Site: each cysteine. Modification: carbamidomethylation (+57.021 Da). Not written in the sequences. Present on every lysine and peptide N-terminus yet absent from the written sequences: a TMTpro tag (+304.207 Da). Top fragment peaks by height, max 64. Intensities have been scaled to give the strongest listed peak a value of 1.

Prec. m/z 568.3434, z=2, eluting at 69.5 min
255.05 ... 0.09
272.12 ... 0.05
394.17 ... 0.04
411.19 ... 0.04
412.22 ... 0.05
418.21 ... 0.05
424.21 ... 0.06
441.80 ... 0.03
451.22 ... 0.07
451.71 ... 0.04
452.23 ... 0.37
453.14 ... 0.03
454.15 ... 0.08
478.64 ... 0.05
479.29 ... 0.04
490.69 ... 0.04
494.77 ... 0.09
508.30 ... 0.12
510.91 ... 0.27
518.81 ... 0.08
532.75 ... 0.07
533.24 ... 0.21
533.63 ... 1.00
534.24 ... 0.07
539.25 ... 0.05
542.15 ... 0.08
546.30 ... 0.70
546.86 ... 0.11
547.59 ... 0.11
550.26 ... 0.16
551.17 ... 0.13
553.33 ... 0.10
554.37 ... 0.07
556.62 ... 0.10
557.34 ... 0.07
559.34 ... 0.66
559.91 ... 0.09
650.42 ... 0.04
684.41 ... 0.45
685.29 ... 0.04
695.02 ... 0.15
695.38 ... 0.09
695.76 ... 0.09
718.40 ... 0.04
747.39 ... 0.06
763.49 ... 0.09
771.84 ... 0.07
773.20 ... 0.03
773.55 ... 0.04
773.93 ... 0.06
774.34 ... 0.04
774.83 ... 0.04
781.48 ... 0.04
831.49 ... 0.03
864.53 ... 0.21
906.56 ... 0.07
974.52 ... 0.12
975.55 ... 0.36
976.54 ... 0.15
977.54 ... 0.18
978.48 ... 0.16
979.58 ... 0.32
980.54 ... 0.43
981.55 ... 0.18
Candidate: FPTLTPR [0.85] or something unlisted [0.15]
Precursor mass error: +0.1 ppm
Share of listed intensity explained: 22%
Backbone bonds with an ion: 4 of 6
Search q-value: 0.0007
Protein: Monomeric sarcosine oxidase (soxA, A0A291Q364)
Residues: 127-133
Identified fragments: prec-H2O++ = 559.34; y(6) = 684.41; b(1) = 452.23; b(5) = 864.53; b(4) = 763.49; a(1) = 424.21; y(2) = 272.12; y(6) 13C = 685.29; b(3) = 650.42; b(1) 13C = 453.14

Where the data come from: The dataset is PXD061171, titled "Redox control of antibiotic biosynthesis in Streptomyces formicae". Origin (species): Streptomyces formicae. Recorded for this sample: material: whole-cell biomass; medium: SFM agar; time: 5 days growth. Protein digestion was performed with trypsin. Run on Orbitrap Eclipse, fragmented with CID. MS2 resolution: low (0.5 m/z tolerance).